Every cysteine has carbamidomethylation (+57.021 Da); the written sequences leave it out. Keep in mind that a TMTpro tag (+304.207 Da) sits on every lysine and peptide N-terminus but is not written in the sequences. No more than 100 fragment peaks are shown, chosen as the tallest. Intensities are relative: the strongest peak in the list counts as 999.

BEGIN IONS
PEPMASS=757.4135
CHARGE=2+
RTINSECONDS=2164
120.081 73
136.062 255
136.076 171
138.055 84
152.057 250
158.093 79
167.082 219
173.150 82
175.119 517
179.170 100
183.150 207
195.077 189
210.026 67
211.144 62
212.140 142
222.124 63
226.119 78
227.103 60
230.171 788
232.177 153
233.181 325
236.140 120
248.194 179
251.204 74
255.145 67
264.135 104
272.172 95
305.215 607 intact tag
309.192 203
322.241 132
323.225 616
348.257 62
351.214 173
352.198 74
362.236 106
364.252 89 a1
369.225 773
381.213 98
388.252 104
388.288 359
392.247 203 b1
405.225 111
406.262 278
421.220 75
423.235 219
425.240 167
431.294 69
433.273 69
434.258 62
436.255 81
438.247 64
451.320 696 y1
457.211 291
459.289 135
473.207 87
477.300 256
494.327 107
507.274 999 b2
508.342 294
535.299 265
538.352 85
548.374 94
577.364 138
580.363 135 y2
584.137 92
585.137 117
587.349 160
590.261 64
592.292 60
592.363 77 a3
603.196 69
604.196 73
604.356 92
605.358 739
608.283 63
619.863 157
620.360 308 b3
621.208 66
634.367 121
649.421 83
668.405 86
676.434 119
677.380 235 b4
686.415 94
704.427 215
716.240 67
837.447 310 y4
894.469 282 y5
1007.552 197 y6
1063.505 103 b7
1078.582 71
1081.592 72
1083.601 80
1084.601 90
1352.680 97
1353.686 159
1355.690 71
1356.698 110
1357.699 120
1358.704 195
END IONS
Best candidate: SDLGPCEK
Reliability: 99%
Next best: none close
Modifications: only the fixed ones; Calculated mass: 1512.8103 Da; Intensity explained: 23%; Bond coverage: 6 of 7; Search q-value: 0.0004; Organism: Mus musculus; Residues the ladder does not order: P5-C6

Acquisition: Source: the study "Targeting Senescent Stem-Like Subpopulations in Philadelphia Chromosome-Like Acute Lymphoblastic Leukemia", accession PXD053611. Sample: Mus musculus. Recorded for this sample: run type: fraction series; material: leukemia cells from xenograft; health: CRLF2-rearranged Ph-like B-cell acute lymphoblastic leukemia; treatment: ruxolitinib in vivo; extract: TiO2 phosphopeptide enrichment; mixed channels: ruxolitinib 0, 3, 7, 28, 56 days in two xenograft models; fraction: 17. The sample was digested using trypsin. Tandem mass spectra were obtained on Q Exactive HF by means of HCD fragmentation.